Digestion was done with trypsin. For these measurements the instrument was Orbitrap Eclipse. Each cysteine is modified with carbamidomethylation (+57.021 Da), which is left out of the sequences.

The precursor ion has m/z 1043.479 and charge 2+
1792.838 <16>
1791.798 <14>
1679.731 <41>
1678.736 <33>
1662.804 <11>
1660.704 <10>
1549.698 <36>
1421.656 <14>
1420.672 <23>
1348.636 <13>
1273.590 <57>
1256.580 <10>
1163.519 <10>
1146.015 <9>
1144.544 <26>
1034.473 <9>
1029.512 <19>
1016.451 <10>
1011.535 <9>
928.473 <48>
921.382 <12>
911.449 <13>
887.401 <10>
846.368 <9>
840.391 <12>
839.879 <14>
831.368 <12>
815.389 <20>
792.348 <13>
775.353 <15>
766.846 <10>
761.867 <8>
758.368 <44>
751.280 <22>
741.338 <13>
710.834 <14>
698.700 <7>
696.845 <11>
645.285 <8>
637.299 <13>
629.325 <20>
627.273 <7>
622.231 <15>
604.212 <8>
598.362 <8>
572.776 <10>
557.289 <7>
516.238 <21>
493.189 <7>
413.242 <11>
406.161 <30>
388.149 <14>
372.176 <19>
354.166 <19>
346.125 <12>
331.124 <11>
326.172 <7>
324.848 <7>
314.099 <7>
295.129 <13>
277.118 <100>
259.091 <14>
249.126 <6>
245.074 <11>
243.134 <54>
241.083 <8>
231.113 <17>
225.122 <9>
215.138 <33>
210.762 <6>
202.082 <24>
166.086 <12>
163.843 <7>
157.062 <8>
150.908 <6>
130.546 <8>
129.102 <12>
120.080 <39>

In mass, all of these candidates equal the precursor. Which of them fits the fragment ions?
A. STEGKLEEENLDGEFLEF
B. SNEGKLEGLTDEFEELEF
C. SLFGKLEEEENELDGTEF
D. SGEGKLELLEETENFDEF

Option B.

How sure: confident
Annotated peaks: y1 = 166.086 | y2 = 295.129 | b2 = 202.082 | b3 = 331.124 | b4 = 388.149 | b5 = 516.238 | b6 = 629.325 | b7 = 758.368 | b8 = 815.389 | b9 = 928.473 | b10 = 1029.512 | b11 = 1144.544 | b11++ = 572.776 | b12 = 1273.590 | b12++ = 637.299 | b13++ = 710.834 | b14 = 1549.698 | b14++ = 775.353 | b15 = 1678.736 | b15++ = 839.879 | y2-H2O = 277.118 | b3-NH3 = 314.099 | b7-NH3 = 741.338 | b9-NH3 = 911.449 | b14-NH3++ = 766.846 | b15-NH3++ = 831.368 | prec-H2O++ = 1034.473 | int(LT) = 215.138 | int(LE-H2O) = 225.122 | int(EE-H2O) = 241.083 | int(LE) = 243.134 | int(DE) = 245.074 | int(EE) = 259.091 | int(TDE) = 346.125 | int(EEL-H2O) = 354.166 | int(EEL) = 372.176 | int(EFE) = 406.161 | int(TDEF) = 493.189 | immonium F = 120.080 | b15 M+1 = 1679.731